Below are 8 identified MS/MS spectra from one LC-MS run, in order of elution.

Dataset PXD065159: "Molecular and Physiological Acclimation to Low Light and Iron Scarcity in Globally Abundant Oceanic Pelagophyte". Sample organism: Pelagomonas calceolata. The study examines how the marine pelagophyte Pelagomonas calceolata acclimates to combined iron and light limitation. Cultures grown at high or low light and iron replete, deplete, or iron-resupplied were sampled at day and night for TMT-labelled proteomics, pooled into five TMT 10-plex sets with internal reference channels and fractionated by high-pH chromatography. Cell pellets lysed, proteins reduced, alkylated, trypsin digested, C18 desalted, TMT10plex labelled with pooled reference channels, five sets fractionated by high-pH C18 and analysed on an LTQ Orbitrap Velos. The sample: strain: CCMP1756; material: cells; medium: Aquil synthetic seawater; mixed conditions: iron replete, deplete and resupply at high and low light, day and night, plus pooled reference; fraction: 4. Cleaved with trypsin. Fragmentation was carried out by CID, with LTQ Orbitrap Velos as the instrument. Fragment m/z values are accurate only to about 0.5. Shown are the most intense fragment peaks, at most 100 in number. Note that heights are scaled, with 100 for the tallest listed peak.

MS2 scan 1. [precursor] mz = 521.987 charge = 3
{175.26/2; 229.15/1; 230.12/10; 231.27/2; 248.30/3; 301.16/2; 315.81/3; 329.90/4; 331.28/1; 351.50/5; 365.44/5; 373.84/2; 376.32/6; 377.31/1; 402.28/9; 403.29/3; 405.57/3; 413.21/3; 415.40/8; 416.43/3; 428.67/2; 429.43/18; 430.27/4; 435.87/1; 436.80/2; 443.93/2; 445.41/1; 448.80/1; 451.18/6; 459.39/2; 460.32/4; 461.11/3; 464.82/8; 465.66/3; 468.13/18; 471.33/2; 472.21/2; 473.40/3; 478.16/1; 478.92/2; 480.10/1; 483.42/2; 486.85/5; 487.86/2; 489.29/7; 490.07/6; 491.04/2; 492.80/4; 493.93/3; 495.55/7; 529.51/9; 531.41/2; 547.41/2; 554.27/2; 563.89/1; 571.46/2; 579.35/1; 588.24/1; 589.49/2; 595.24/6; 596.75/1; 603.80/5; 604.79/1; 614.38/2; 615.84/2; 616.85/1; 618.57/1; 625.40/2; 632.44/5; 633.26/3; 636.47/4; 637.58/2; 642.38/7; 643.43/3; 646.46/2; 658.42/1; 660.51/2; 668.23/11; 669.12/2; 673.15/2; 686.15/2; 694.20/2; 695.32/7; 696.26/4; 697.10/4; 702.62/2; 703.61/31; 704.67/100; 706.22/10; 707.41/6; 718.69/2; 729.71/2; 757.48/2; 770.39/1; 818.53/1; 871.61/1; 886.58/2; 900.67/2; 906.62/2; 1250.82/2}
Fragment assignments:
* 329.90 = b2^2+
* 365.44 = b3^2+
* 376.32 = y1
* 377.31 = y1 M+1
* 429.43 = b4^2+
* 464.82 = b5^2+
* 489.29 = y2-18
* 529.51 = b6^2+
* 632.44 = y7^2+
* 636.47 = y3
Interpretation: (tmt)-AK(tmt)AQAEMK(tmt) (confidence 90%)
Elemental formula: C60[13C]12H125N14[15N]3O18S

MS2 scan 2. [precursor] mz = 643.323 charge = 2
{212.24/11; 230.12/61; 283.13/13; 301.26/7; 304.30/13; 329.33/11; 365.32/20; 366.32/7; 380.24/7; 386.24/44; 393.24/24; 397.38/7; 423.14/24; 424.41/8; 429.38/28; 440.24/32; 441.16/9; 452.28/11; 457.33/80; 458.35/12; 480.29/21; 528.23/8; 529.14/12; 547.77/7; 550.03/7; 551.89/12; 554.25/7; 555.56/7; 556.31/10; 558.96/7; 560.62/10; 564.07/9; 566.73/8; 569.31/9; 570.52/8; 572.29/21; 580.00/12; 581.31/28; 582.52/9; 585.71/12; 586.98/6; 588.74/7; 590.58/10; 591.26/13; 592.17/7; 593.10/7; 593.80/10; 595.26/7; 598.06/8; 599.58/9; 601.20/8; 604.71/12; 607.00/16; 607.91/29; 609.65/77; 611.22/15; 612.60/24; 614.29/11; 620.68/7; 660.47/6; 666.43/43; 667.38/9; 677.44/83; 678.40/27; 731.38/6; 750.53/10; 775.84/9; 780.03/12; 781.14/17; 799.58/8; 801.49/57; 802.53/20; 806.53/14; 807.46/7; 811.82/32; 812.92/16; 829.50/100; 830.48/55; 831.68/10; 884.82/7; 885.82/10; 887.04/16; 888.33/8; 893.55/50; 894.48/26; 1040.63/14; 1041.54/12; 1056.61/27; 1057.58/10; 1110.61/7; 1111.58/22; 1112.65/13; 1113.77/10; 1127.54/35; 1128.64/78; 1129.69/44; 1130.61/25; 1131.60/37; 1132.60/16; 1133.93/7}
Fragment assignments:
* 365.32 = a1
* 393.24 = b1
* 452.28 = a2
* 457.33 = y4
* 458.35 = y4 M+1
* 480.29 = b2
* 581.31 = a3
* 660.47 = y6-17
* 666.43 = b4
* 667.38 = b4 M+1
* 677.44 = y6
* 678.40 = y6 M+1
* 806.53 = y7
* 807.46 = y7 M+1
* 829.50 = b5
* 830.48 = b5 M+1
* 893.55 = y8
* 894.48 = y8 M+1
* 1040.63 = b7
* 1111.58 = b8
* 1112.65 = b8 M+1
Interpretation: (tmt)-YSEGYPNAR (confidence 99%)
Elemental formula: C54[13C]4H85N14[15N]O18

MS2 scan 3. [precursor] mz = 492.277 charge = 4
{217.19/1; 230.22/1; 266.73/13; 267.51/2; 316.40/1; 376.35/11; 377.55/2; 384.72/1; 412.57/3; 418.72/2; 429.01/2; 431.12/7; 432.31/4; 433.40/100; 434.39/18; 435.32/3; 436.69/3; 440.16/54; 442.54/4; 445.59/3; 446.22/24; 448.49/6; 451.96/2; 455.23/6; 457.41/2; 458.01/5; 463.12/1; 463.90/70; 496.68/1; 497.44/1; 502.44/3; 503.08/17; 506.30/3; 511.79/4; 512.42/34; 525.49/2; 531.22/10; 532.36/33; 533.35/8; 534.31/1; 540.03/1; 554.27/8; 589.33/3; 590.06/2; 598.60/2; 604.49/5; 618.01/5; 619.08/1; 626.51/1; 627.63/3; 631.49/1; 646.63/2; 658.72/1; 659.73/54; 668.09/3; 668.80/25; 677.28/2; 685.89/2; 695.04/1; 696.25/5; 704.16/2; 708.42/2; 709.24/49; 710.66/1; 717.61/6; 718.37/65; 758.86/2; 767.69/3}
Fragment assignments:
* 266.73 = y3^2+
* 376.35 = y1
* 377.55 = y1 M+1
* 433.40 = y2
* 434.39 = y2 M+1
* 446.22 = b11^3+
* 448.49 = b2
* 512.42 = b13^3+
* 532.36 = y3
* 533.35 = y3 M+1
* 554.27 = b8^2+
* 604.49 = b4
* 618.01 = b10^2+
* 668.80 = b11^2+
* 709.24 = b12-18^2+
* 718.37 = b12^2+
* 767.69 = b13^2+
Interpretation: (tmt)-M(ox)AGVDHIHAGTVVGK(tmt) (confidence 95%)
Elemental formula: C80[13C]8H146N22[15N]2O24S

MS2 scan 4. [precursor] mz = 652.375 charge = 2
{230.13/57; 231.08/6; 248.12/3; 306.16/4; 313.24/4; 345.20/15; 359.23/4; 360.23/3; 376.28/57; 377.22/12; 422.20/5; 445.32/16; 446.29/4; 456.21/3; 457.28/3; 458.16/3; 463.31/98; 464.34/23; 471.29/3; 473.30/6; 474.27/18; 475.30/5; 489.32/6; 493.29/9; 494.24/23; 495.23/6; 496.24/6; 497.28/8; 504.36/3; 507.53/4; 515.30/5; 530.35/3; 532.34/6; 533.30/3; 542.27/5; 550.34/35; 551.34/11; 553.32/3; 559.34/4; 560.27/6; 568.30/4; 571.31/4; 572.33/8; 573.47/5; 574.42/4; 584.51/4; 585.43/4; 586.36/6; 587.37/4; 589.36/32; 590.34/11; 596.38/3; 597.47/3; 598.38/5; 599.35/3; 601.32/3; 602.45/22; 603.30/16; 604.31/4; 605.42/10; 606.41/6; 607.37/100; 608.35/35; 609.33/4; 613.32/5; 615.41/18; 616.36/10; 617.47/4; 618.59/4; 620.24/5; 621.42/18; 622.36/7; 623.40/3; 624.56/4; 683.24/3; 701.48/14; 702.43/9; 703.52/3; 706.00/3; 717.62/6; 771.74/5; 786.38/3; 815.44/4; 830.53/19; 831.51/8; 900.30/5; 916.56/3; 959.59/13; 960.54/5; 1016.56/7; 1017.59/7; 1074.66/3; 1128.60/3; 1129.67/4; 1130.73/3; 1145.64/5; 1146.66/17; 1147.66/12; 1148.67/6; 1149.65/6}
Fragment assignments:
* 345.20 = y3
* 471.29 = b3-18
* 474.27 = y4
* 475.30 = y4 M+1
* 489.32 = b3
* 586.36 = y5-17
* 602.45 = b4
* 603.30 = y5
* 604.31 = y5 M+1
* 701.48 = b5
* 702.43 = y6
* 703.52 = y6 M+1
* 815.44 = y7
* 830.53 = b6
* 831.51 = b6 M+1
* 916.56 = y8
* 959.59 = b7
* 960.54 = b7 M+1
* 1016.56 = b8
* 1129.67 = b9
* 1130.73 = b9 M+1
Interpretation: (tmt)-GTTLVEEGLR (confidence 90%)
Elemental formula: C53[13C]4H99N14[15N]O19

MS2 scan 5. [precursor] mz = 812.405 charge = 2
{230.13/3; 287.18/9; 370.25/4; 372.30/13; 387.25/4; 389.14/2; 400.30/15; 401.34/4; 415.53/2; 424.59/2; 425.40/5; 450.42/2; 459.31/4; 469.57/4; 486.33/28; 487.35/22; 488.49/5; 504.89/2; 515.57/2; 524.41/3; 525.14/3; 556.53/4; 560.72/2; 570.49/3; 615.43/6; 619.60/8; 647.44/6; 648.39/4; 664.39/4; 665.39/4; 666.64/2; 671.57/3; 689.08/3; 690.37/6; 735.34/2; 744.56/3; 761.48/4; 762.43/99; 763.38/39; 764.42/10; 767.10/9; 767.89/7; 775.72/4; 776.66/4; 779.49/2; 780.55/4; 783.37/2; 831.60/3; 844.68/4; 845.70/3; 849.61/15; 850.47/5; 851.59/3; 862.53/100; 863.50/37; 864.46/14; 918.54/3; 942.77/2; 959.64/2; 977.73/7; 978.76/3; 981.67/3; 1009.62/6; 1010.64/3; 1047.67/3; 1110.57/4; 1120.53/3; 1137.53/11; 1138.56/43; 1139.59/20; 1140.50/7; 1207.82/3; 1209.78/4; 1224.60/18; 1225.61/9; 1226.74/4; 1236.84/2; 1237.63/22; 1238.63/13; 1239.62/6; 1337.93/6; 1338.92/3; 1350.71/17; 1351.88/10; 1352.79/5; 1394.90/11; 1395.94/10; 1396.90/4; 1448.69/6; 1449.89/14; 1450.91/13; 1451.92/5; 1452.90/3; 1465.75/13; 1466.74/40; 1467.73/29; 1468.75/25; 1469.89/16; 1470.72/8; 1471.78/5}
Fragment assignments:
* 287.18 = b1
* 370.25 = y3-17
* 372.30 = a2
* 387.25 = y3
* 400.30 = b2
* 401.34 = b2 M+1
* 459.31 = a3
* 486.33 = y4
* 487.35 = b3
* 488.49 = b3 M+1
* 615.43 = y5
* 647.44 = b4
* 744.56 = b5-18
* 762.43 = b5
* 763.38 = b5 M+1
* 849.61 = b6
* 850.47 = b6 M+1
* 862.53 = y7
* 863.50 = y7 M+1
* 1009.62 = b7
* 1010.64 = b7 M+1
* 1110.57 = a8
* 1137.53 = y9
* 1138.56 = b8
* 1139.59 = b8 M+1
* 1224.60 = y10
* 1225.61 = y10 M+1
* 1237.63 = b9
* 1238.63 = b9 M+1
* 1350.71 = b10
* 1351.88 = b10 M+1
* 1449.89 = b11
* 1450.91 = b11 M+1
Interpretation: (tmt)-GLSC(cam)DSC(cam)EVLVR (confidence 99%)
Elemental formula: C63[13C]4H115N18[15N]O23S2

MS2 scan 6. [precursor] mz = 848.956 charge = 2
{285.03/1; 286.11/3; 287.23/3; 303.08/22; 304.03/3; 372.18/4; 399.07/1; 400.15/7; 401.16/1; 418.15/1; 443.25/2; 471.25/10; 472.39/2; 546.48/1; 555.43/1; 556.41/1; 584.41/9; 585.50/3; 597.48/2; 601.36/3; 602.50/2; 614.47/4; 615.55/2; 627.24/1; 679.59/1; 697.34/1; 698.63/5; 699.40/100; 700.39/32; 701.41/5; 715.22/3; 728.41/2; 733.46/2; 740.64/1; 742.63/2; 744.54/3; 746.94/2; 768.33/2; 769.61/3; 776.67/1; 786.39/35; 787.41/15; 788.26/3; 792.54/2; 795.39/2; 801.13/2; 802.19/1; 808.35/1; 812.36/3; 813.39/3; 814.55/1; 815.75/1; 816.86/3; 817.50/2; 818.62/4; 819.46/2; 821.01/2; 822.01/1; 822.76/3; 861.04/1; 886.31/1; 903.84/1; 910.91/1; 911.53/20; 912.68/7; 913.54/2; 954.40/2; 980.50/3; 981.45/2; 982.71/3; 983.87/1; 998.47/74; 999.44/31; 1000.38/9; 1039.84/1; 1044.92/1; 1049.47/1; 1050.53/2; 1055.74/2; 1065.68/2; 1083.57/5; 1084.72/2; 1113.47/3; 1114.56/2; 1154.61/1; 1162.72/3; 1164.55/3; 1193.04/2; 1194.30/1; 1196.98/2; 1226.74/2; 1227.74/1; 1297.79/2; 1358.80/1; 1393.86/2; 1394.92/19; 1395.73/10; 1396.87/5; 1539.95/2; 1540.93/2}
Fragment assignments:
* 286.11 = y2-17
* 303.08 = y2
* 372.18 = a2
* 443.25 = a3
* 471.25 = b3
* 472.39 = b3 M+1
* 584.41 = b4
* 585.50 = b4 M+1
* 699.40 = b5
* 700.39 = b5 M+1
* 715.22 = y6
* 768.33 = y7-18
* 786.39 = y7
* 787.41 = y7 M+1
* 911.53 = b7
* 912.68 = b7 M+1
* 980.50 = y9-18
* 998.47 = y9
* 999.44 = y9 M+1
* 1065.68 = b9-18
* 1083.57 = b9
* 1084.72 = b9 M+1
* 1113.47 = y10
* 1114.56 = y10 M+1
* 1162.72 = b10-18
Interpretation: (tmt)-GLALDPDATPVDQR (confidence 99%)
Elemental formula: C70[13C]4H122N19[15N]O25

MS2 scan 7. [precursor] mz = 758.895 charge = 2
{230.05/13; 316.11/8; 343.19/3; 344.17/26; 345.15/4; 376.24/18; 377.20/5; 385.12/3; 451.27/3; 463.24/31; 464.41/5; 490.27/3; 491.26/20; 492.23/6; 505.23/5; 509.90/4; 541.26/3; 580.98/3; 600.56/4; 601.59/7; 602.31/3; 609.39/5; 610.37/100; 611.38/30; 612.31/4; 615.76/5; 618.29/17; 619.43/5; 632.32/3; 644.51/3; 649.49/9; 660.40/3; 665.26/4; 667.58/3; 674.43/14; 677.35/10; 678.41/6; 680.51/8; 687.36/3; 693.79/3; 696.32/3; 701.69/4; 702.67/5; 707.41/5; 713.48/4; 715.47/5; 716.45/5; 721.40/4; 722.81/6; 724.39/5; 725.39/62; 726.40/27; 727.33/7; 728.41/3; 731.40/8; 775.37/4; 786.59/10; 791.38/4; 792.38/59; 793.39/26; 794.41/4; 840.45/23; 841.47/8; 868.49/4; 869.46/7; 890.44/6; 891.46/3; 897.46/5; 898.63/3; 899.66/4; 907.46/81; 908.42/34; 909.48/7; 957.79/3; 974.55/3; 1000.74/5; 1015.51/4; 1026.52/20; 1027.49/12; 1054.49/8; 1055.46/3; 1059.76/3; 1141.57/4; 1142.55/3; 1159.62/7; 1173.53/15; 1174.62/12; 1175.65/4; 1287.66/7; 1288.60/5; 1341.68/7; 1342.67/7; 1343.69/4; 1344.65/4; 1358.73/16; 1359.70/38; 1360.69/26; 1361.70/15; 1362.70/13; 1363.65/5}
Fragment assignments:
* 344.17 = b1
* 376.24 = y1
* 377.20 = y1 M+1
* 463.24 = a2 or y2
* 491.26 = b2
* 492.23 = b2 M+1
* 610.37 = y3
* 611.38 = y3 M+1
* 649.49 = a3
* 660.40 = b3-17
* 677.35 = b3
* 707.41 = y4-18
* 725.39 = y4
* 726.40 = y4 M+1
* 775.37 = b4-17
* 792.38 = b4
* 793.39 = b4 M+1
* 840.45 = y5
* 841.47 = y5 M+1
* 890.44 = b5-17
* 891.46 = b5-17 M+1
* 907.46 = b5
* 908.42 = b5 M+1
* 1026.52 = y6
* 1027.49 = y6 M+1
* 1054.49 = b6
* 1055.46 = b6 M+1
* 1141.57 = b7
* 1142.55 = b7 M+1
* 1173.53 = y7
* 1174.62 = y7 M+1
Interpretation: (tmt)-NFWDDFSK(tmt) (confidence 99%)
Elemental formula: C66[13C]8H103N13[15N]2O19

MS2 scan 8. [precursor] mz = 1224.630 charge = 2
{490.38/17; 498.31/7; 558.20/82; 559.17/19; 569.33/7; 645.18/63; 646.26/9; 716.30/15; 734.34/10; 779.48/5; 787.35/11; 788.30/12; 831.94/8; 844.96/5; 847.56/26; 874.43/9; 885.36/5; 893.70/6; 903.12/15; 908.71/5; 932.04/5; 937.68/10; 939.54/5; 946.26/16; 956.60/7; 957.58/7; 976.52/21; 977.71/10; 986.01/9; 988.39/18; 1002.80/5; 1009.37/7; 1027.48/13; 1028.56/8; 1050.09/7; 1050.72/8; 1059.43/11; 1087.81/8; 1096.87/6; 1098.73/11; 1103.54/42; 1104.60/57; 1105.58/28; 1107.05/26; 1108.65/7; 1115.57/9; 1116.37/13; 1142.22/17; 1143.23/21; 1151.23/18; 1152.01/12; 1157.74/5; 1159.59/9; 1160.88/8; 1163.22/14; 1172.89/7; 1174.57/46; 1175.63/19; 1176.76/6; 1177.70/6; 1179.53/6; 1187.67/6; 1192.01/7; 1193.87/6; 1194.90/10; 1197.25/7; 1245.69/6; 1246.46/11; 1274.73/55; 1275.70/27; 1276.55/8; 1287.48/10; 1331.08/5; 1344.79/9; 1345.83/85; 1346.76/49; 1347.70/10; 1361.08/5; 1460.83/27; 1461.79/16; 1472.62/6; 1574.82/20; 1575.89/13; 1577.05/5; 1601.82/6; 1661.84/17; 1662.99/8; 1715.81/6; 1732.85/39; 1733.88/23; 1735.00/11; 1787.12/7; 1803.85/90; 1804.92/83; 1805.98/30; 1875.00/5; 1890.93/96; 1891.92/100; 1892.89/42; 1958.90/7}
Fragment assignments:
* 490.38 = b2
* 558.20 = y5
* 559.17 = y5 M+1
* 569.33 = b3-18
* 645.18 = y6
* 646.26 = y6 M+1
* 716.30 = y7
* 734.34 = b4
* 787.35 = y8
* 847.56 = b5
* 874.43 = y9
* 976.52 = b6
* 977.71 = b6 M+1
* 988.39 = y10
* 1103.54 = y11
* 1104.60 = b7
* 1105.58 = b7 M+1
* 1174.57 = y12
* 1245.69 = y13
* 1274.73 = b9
* 1275.70 = b9 M+1
* 1344.79 = y14
* 1345.83 = b10
* 1346.76 = b10 M+1
* 1460.83 = b11
* 1461.79 = b11 M+1
* 1472.62 = y15
* 1574.82 = b12
* 1575.89 = b12 M+1
* 1601.82 = y16
* 1661.84 = b13
* 1662.99 = b13 M+1
* 1715.81 = b14-17
* 1732.85 = b14
* 1733.88 = b14 M+1
* 1803.85 = b15
* 1804.92 = b15 M+1
* 1890.93 = b16
* 1891.92 = b16 M+1
* 1958.90 = y19
Interpretation: (tmt)-FLPFIEQVAADNSAASPEIAE (confidence 99%)
Elemental formula: C108[13C]4H171N24[15N]O36